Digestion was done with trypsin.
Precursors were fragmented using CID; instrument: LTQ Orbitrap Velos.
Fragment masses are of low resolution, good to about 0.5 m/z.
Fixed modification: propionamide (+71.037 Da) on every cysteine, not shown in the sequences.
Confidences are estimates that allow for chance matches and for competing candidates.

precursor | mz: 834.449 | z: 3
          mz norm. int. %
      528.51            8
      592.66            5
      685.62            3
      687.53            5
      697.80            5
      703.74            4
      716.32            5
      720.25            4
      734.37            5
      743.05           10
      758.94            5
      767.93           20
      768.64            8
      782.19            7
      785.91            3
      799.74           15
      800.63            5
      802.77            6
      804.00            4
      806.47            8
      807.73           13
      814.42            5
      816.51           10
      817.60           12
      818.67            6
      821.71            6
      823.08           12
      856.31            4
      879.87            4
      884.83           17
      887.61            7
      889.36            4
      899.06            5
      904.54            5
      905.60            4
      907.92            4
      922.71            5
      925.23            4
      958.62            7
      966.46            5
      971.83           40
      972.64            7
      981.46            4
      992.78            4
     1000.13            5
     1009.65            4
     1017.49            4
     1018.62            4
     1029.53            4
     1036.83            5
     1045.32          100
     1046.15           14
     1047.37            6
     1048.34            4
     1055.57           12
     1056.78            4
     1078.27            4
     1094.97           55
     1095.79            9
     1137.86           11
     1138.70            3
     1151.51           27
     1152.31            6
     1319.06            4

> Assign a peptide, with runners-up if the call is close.
AEIVFCGLLDADKPASIIQDALK (0.99)

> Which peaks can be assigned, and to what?
y10 2+ 528.51; y13 2+ 685.62; y6 687.53; b6 734.37; y14 2+ 743.05; y21 3+ 767.93; y15 2+ 799.74; b15 2+ 807.73; y17 2+ 884.83; y8 887.61; b8 904.54; y9 958.62; y18 2+ 971.83; b9 1017.49; y19 2+ 1045.32; y10 1055.57; y20 2+ 1094.97; y21 2+ 1151.51

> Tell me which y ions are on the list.
y6, y8, y9, y10, y13, y14, y15, y17, y18, y19, y20 and y21.

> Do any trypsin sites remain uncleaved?
None.

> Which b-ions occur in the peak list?
b6, b8, b9 and b15.

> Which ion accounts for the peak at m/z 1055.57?
It is y10 at m/z 1055.57: the last 10 residues (PASIIQDALK), charge 1+.